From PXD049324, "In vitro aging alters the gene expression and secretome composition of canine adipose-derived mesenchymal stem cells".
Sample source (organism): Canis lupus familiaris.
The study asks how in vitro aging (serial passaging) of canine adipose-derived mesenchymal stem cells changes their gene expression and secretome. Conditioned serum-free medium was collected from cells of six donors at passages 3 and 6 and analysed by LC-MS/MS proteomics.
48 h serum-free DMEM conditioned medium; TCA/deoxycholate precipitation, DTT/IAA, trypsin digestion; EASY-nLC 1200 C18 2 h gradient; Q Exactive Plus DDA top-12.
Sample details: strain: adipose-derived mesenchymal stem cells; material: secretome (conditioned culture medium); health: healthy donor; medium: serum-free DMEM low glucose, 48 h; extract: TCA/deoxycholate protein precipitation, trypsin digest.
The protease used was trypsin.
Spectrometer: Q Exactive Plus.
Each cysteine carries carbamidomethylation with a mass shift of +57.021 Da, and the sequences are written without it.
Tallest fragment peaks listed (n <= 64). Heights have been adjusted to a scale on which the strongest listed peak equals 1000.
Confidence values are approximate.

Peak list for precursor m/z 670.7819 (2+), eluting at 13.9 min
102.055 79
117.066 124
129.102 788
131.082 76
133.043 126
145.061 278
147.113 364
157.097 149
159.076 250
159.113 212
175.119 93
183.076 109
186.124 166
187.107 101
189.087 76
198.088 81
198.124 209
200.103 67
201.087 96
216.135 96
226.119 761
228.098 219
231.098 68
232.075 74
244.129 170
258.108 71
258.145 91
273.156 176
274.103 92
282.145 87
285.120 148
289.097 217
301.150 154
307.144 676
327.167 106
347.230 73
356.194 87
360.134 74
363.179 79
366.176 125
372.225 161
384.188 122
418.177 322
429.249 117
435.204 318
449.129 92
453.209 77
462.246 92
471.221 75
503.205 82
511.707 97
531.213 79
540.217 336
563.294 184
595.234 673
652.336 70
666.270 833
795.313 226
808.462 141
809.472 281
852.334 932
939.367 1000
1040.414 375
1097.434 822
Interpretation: GSVGTSGEACQCK
Match probability: 0.99
Monoisotopic mass: 1339.5497 Da | Precursor mass error: -0.3 ppm | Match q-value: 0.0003 | Observed mass: 1339.549 Da | Residues the ladder does not order: G1-S2
Fragment assignments: y1 at 147.113; y2 at 307.144; y3 at 435.204; y4 at 595.234; y5 at 666.270; y6 at 795.313; y7 at 852.334; y8 at 939.367; y9 at 1040.414; y10 at 1097.434; b2 at 145.061; b3 at 244.129; b4 at 301.150; y1-H2O at 129.102; y3-NH3 at 418.177; y9-H2O^2+ at 511.707; y10-H2O^2+ at 540.217; b3-H2O at 226.119; b5-H2O at 384.188; b6-H2O at 471.221; a2 at 117.066; a3 at 216.135; a4 at 273.156; GT-CO internal at 131.082; VG internal at 157.097; GT internal at 159.076; SV-CO internal at 159.113; EA-H2O internal at 183.076; SV internal at 187.107; TS internal at 189.087; EA internal at 201.087; AC internal at 232.075; GEA internal at 258.108; VGT internal at 258.145; SGE internal at 274.103; CQ internal at 289.097; ACQ internal at 360.134; CQC internal at 449.129; E immonium at 102.055; C(cam) immonium at 133.043